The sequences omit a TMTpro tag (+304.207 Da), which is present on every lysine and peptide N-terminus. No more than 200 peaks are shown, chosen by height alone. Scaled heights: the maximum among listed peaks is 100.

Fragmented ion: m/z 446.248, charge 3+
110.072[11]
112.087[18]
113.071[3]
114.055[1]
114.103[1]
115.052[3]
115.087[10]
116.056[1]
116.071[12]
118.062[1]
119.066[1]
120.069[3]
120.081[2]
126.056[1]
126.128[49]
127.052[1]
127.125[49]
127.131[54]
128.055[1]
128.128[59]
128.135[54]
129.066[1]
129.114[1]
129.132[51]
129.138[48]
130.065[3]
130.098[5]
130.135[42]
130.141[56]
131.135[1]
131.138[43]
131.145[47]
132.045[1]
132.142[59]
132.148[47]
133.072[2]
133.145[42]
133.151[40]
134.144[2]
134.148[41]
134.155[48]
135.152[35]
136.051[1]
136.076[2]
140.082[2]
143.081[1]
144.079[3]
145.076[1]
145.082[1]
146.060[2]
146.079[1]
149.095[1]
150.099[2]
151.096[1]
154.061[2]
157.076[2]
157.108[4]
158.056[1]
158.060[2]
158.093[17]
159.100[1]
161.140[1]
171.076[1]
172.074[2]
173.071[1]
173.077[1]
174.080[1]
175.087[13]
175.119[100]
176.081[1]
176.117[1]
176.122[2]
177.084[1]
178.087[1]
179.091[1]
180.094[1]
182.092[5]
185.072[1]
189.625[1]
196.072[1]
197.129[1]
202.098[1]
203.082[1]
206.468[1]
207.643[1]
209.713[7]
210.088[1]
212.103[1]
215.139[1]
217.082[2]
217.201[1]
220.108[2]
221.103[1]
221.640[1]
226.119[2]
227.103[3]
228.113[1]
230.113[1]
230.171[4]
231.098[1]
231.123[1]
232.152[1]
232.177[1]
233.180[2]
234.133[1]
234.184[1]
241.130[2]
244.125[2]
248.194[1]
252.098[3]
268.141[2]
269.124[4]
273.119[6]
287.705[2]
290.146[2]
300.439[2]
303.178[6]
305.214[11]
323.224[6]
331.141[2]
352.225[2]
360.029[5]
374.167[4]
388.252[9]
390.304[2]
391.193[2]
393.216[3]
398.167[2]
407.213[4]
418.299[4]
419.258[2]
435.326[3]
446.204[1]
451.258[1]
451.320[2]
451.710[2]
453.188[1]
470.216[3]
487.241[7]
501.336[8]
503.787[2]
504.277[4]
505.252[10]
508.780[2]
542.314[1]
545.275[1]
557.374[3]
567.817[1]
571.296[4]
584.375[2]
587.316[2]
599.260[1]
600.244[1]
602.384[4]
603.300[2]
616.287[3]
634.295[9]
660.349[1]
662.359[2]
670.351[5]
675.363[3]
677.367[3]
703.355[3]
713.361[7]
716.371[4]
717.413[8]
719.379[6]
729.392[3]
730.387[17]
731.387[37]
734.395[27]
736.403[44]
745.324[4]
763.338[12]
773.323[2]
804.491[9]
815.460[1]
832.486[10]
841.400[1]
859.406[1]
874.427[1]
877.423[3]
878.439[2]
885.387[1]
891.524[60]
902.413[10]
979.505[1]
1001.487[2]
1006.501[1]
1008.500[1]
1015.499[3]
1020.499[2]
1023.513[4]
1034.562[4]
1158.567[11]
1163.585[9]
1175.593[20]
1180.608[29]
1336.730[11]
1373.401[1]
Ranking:
1. LREEW(ox)QR, probable, 90%
Mods: oxidation on W5
Bonds covered: 6 of 6
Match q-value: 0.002
Source protein: LIM domain only protein 7 (LMO7, Q8WWI1)
Species: Homo sapiens
Order not fixed by the main ion series: none
Peak labels: 175.119: y1, 303.178: y2, 505.252: y3, 634.295: y4, 212.103: y4+++, 763.338: y5, 418.299: b1, 287.705: b2++, 352.225: b3++, 832.486: b4, 1034.562: b5, 157.108: y1-H2O, 158.093: y1-NH3, 487.241: y3-H2O, 616.287: y4-H2O, 745.324: y5-H2O, 902.413: y6-NH3, 451.710: y6-NH3++, 557.374: b2-NH3, 815.460: b4-NH3, 508.780: b5-H2O++, 390.304: a1, 804.491: a4, 1336.730: parent, 112.087: imm. R-NH3, 129.114: imm. R, 305.214: intact tag, 126.128: tag reporter, 127.125: tag reporter, 127.131: tag reporter, 128.128: tag reporter, 128.135: tag reporter, 129.132: tag reporter, 129.138: tag reporter, 130.135: tag reporter, 130.141: tag reporter, 131.135: tag reporter, 131.138: tag reporter, 131.145: tag reporter, 132.142: tag reporter, 132.148: tag reporter, 133.145: tag reporter, 133.151: tag reporter, 134.144: tag reporter, 134.148: tag reporter, 134.155: tag reporter, 135.152: tag reporter, 176.122: y1 isotope

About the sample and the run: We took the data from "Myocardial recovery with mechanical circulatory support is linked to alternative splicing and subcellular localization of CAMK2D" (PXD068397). organism=Homo sapiens. The study seeks molecular signatures of myocardial recovery (reverse remodeling) after left ventricular assist device support in heart failure. Paired pre- and post-LVAD myocardial samples from responders and non-responders, plus non-failing control hearts, were profiled by RNA-seq and TMT proteomics and phosphoproteomics, with follow-up in rodent cardiomyocytes and engineered heart tissues. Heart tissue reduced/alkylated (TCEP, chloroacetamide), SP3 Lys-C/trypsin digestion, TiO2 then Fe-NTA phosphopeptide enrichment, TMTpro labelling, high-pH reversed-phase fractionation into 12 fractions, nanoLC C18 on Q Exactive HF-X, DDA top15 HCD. Proteolytic enzyme: trypsin. The data come from Q Exactive HF-X. Processing: isotope clusters collapsed and converted to charge 1; other peaks left as measured.